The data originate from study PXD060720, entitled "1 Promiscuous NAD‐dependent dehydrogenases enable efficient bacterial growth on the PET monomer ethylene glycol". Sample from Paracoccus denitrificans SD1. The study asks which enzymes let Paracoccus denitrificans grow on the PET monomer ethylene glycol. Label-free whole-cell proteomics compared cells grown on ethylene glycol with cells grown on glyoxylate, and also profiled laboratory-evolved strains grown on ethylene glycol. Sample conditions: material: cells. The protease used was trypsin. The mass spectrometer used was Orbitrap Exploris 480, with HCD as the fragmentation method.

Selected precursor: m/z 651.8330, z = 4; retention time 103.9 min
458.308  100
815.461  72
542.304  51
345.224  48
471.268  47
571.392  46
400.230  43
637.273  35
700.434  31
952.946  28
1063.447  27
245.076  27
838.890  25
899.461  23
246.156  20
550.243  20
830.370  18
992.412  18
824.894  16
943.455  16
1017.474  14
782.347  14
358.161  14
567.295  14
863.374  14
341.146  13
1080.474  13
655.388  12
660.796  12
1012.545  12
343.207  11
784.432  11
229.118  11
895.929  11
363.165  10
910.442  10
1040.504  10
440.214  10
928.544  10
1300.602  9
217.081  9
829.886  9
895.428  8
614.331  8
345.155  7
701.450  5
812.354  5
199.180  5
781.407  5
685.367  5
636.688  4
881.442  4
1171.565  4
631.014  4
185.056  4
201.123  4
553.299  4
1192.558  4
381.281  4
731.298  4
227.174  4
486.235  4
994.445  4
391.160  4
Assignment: DRFMSPEEAKEWGLIDEILVAR (99%)
Modifications: none | Molecular formula: C116H182N30O36S | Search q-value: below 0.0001 | Source protein: ATP-dependent Clp protease proteolytic subunit (clpP, A1B1H6) | Position in protein: 181-202 | Neutral mass: 2603.303 Da | Order taken from the database: D1-M4, P6-E7, K10-E11, W12-G13, A21-R22
Peaks accounted for: int(LI-28) 199.180; int(ID-28) 201.123; int(DE-28) 217.081; int(LI) 227.174; int(ID) 229.118; int(DE) 245.076; y2 246.156; y3 345.224; int(IDE) 358.161; y4 458.308; int(EWGL) 486.235; b4 550.243; y5 571.392; b5 637.273; b11^2+ 660.796; y6 700.434; b13^2+ 782.347; y7 815.461; b14-18^2+ 829.886; b14-17^2+ 830.370; b14^2+ 838.890; b7 863.374; b15^2+ 895.428; b15^2+ M+1 895.929; y8 928.544; b16^2+ 952.946; b8 992.412; b17^2+ 1017.474; b9 1063.447; b20-17^2+ 1171.565